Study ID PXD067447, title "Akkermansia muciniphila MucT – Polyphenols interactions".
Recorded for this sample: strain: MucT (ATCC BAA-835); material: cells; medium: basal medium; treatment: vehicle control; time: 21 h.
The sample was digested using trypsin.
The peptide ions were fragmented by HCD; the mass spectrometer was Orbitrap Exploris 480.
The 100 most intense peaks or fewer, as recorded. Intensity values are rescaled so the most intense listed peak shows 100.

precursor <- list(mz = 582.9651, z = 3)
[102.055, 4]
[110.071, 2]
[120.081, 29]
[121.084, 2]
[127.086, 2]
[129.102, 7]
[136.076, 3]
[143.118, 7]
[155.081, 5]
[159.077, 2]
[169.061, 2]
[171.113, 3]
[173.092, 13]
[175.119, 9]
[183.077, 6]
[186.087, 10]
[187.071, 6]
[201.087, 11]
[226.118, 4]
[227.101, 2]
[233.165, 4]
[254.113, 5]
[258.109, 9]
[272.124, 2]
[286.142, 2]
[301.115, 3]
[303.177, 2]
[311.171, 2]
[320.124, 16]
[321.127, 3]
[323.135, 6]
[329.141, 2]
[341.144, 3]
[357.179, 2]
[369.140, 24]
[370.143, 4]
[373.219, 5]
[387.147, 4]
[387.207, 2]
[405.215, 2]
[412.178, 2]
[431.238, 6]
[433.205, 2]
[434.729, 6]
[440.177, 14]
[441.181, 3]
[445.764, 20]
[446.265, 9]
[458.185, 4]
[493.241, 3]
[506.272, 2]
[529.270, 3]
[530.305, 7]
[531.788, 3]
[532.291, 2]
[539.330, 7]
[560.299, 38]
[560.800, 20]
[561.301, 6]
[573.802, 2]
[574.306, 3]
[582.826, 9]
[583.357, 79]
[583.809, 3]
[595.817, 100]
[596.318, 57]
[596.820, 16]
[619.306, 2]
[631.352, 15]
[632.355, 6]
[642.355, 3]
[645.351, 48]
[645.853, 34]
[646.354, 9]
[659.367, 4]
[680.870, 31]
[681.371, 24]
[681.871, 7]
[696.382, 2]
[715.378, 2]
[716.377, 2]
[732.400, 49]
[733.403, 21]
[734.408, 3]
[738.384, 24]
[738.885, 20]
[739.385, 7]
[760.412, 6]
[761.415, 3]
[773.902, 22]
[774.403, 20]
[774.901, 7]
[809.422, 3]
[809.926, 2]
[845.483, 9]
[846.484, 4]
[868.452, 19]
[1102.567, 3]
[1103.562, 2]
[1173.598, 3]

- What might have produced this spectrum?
  #1 EAADAVAGGDITFRPTR (prob. 0.99)

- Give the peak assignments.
  102.055 a1, 120.081 F immonium, 121.084 F immonium 13C, 143.118 AV-CO internal, 159.077 AD-CO internal, 171.113 AV internal, 173.092 a2, 175.119 y1, 183.077 b2-H2O, 186.087 AGG internal, 187.071 AD internal, 201.087 b2, 254.113 b3-H2O, 258.109 AAD internal, 272.124 b3, 286.142 DAV internal, 301.115 AGGD internal, 357.179 ADAV internal, 369.140 b4-H2O, 370.143 b4-H2O 13C, 373.219 y3, 387.147 b4, 440.177 b5-H2O, 441.181 b5-H2O 13C, 445.764 y7++, 446.265 y7++ 13C, 458.185 b5, 531.788 y9++, 532.291 y9++ 13C, 560.299 y10++, 560.800 y10++ 13C, 561.301 y10++ 13C2, 595.817 y11++, 596.318 y11++ 13C, 596.820 y11++ 13C2, 645.351 y12++, 645.853 y12++ 13C, 646.354 y12++ 13C2, 659.367 y5-NH3, 680.870 y13++, 681.371 y13++ 13C, 681.871 y13++ 13C2, 738.384 y14++, 738.885 y14++ 13C, 739.385 y14++ 13C2, 760.412 y6-NH3, 761.415 y6-NH3 13C, 773.902 y15++, 774.403 y15++ 13C, 774.901 y15++ 13C2, 809.422 y16++, 809.926 y16++ 13C, 1102.567 y10-NH3, 1103.562 y10-NH3 13C, 1173.598 y11-NH3

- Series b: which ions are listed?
  b2, b3, b4 and b5.

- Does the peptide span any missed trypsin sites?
  Count: 0.

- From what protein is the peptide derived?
  Valine--tRNA ligase (valS, B2UMS7), residues 371 to 387.

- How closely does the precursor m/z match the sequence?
  The deviation from the calculated m/z of 582.9638 is +2.2 ppm.